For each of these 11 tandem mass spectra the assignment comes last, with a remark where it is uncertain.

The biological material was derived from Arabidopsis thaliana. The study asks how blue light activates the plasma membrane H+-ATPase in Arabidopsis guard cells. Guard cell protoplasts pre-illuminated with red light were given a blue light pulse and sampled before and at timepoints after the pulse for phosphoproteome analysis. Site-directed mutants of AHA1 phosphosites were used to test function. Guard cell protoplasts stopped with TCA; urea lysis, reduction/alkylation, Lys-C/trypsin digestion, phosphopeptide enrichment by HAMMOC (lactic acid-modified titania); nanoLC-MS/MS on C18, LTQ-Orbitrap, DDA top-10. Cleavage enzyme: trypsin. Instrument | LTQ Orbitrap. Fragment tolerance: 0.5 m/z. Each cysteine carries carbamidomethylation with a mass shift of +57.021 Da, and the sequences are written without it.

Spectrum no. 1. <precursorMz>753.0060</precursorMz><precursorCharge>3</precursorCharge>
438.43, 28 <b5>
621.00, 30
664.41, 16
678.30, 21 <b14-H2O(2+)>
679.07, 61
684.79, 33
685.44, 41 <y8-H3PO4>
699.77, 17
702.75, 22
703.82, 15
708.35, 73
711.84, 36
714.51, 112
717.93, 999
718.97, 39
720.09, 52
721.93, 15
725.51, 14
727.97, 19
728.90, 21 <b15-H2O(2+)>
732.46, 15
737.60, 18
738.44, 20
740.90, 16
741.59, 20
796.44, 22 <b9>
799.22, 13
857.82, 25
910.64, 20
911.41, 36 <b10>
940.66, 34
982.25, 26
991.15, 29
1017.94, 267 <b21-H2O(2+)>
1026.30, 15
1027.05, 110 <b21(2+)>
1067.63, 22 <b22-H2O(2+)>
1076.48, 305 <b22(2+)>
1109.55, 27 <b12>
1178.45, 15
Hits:
1. VGPAISLSADPTS(+79.97)PTS(+79.97)PAATAVS	55%
2. VGPAISLSADPTS(+79.97)PTSPAAT(+79.97)AVS	15%
3. VGPAISLSADPTS(+79.97)PT(+79.97)SPAATAVS	5%
Same sequence; the site is what is uncertain.

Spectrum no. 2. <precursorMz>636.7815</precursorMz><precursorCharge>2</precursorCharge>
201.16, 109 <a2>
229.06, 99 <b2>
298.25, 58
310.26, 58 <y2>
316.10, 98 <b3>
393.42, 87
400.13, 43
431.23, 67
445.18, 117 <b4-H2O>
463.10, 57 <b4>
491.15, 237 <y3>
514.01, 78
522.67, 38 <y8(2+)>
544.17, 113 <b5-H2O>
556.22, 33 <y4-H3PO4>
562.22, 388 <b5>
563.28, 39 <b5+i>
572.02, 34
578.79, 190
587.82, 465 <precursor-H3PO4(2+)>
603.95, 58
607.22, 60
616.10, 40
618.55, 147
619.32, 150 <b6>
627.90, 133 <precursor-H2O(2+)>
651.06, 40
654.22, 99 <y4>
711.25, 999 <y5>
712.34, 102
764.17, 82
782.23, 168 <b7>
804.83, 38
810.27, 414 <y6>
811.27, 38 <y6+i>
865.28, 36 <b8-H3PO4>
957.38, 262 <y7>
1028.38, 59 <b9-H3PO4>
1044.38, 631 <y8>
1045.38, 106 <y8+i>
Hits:
1. DLSFVGYT(+79.97)YK	95%
Elemental formula: C57H82N11O20P
Calculated monoisotopic mass: 1271.5475 Da
Order not fixed by the main ion series: D1-L2, Y9-K10

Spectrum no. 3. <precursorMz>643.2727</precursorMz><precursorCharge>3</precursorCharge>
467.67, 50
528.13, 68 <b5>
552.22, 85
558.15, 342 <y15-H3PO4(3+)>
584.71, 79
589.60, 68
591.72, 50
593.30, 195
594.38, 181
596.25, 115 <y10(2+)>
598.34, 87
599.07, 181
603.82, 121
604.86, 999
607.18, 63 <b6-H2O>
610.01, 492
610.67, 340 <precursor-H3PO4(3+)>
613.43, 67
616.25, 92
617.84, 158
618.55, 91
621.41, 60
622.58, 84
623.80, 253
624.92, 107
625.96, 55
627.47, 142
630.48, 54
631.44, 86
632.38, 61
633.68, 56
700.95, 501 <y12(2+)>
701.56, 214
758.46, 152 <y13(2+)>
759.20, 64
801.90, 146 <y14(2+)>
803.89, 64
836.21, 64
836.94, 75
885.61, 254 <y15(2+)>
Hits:
1. GTS(+79.97)SDPIQDGSDEQQKR	75%
2. GT(+79.97)SSDPIQDGSDEQQKR	10%
3. GTSS(+79.97)DPIQDGSDEQQKR	10%
Same sequence; the site is what is uncertain.
Species: Arabidopsis thaliana

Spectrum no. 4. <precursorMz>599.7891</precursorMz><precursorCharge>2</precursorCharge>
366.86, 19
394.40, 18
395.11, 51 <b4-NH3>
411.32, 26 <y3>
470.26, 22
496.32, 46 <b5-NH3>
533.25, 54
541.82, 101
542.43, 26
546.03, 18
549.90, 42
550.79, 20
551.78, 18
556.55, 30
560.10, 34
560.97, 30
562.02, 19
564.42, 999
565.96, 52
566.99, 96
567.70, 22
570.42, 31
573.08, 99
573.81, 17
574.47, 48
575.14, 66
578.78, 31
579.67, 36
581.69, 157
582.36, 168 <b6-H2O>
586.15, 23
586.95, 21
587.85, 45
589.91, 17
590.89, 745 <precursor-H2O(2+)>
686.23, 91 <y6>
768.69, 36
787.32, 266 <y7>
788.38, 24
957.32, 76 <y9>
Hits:
1. QIGLTSTSS(+79.97)PK	85%
Elemental formula: C47H84N13O21P
Calculated monoisotopic mass: 1197.5642 Da
Order not fixed by the main ion series: Q1-I2, G3-L4, S6-S8, S9-K11

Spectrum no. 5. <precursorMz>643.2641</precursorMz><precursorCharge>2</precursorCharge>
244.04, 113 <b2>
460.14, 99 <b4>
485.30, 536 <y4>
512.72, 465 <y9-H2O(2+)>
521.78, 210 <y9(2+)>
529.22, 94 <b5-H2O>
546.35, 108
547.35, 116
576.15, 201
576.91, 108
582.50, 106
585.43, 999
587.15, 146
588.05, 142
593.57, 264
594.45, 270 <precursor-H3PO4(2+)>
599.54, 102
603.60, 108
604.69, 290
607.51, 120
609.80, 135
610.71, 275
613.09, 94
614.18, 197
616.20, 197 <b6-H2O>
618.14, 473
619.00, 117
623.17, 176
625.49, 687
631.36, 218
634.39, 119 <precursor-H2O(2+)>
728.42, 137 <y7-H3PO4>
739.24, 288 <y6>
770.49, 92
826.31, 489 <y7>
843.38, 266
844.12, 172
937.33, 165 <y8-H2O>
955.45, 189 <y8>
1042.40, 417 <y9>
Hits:
1. GWSESSS(+79.97)PNVR	95%
Elemental formula: C50H77N16O22P
Calculated monoisotopic mass: 1284.5136 Da
Order not fixed by the main ion series: G1-W2, S6-S7, P8-R11

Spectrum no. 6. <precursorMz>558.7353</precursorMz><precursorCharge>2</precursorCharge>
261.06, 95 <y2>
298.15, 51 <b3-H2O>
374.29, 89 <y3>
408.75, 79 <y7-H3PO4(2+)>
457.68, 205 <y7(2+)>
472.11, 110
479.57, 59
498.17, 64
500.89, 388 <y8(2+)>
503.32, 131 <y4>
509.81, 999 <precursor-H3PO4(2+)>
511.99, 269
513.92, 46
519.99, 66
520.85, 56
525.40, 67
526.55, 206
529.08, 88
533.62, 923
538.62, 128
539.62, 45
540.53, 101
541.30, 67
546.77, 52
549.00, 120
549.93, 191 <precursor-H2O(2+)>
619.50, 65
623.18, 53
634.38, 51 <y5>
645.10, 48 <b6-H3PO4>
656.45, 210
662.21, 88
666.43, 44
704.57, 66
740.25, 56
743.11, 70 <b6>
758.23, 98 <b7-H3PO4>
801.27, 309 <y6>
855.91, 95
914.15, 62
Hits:
1. DSIS(+79.97)MEINK	99%
Elemental formula: C42H74N11O20PS
Calculated monoisotopic mass: 1115.4570 Da
Order not fixed by the main ion series: N8-K9

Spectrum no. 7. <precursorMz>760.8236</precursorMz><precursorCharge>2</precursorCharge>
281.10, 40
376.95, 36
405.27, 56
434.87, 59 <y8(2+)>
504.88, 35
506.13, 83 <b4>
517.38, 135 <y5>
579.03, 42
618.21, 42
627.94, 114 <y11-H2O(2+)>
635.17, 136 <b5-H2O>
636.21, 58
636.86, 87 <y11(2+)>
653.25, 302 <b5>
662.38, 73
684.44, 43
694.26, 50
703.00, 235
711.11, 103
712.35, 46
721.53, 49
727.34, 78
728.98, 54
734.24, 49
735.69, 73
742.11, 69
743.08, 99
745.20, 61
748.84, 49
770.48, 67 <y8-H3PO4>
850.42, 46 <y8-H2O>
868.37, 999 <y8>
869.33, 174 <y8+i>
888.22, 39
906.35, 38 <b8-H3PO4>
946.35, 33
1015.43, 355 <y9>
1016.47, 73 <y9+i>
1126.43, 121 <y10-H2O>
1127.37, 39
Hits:
1. TFQEFPSS(+79.97)PSSAR	85%
2. TFQEFPS(+79.97)SPSSAR	5%
Same sequence; the site is what is uncertain.
Elemental formula: C63H94N17O25P
Calculated monoisotopic mass: 1519.6344 Da
Order not fixed by the main ion series: T1-F2, Q3-E4, P6-S8, P9-R13

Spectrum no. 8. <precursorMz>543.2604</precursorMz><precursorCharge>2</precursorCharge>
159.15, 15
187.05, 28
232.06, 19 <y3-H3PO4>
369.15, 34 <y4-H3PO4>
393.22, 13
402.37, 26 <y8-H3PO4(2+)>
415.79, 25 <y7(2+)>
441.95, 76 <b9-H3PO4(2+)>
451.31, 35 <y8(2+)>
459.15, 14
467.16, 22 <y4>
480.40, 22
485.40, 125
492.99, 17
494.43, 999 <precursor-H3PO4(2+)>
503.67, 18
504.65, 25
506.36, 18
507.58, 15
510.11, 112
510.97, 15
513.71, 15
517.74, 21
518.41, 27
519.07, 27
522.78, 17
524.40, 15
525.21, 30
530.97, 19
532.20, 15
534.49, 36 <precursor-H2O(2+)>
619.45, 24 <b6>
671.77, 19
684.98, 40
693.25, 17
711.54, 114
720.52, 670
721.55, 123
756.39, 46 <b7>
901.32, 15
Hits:
1. ALAHLLHGS(+79.97)S	98%
Elemental formula: C44H73N14O16P
Calculated monoisotopic mass: 1084.5067 Da
Order not fixed by the main ion series: A1-L2, H4-L6, G8-S10

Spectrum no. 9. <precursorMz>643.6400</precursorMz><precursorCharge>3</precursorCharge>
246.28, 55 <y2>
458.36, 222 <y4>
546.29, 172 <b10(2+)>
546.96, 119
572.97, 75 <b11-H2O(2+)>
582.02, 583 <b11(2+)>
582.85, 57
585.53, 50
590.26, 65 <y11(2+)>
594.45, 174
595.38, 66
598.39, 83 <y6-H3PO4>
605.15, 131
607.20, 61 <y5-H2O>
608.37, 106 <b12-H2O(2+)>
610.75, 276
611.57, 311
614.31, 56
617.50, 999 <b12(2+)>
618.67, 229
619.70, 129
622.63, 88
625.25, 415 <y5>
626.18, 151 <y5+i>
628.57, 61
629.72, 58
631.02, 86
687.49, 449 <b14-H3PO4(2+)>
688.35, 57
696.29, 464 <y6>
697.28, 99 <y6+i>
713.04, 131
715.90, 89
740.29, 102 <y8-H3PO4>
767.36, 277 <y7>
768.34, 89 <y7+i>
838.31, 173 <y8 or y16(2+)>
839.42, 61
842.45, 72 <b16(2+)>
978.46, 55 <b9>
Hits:
1. RPQPSPSPMLAAAS(+79.97)PDAR	90%
Elemental formula: C78H130N25O28PS
Calculated monoisotopic mass: 1927.8975 Da
Order not fixed by the main ion series: R1-S7, P8-M9, P15-D16, A17-R18

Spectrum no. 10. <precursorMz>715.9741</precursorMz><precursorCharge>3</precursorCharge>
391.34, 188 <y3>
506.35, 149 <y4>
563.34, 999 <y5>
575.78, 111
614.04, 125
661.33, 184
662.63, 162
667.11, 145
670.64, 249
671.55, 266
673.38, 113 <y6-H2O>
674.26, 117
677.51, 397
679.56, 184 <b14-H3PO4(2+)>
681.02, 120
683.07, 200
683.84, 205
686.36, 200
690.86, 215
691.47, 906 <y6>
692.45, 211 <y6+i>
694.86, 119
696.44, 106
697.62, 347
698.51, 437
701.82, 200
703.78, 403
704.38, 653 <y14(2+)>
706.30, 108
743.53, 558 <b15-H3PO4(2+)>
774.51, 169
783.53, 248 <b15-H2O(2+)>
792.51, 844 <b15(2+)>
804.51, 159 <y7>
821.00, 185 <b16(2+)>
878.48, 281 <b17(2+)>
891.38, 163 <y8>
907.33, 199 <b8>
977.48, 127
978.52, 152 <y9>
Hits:
1. HITYGS(+79.97)PASSSSSIQGDSER	65%
2. HIT(+79.97)YGSPASSSSSIQGDSER	10%
3. HITY(+79.97)GSPASSSSSIQGDSER	5%
Same sequence; the site is what is uncertain.

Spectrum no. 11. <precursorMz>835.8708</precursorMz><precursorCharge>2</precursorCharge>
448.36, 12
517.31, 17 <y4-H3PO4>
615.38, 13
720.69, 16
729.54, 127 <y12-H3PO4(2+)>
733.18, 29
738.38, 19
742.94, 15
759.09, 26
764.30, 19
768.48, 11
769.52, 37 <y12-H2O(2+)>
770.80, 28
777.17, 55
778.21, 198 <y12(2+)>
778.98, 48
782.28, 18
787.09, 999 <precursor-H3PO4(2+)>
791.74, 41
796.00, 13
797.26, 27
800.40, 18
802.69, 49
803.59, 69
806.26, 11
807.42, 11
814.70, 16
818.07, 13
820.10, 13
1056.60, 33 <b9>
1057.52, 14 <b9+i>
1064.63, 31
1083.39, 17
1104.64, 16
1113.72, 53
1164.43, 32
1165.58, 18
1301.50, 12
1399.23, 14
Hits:
1. DRPVVTCLDS(+79.97)SWR	70%
2. DRPVVTCLDSS(+79.97)WR	20%
Same sequence; the site is what is uncertain.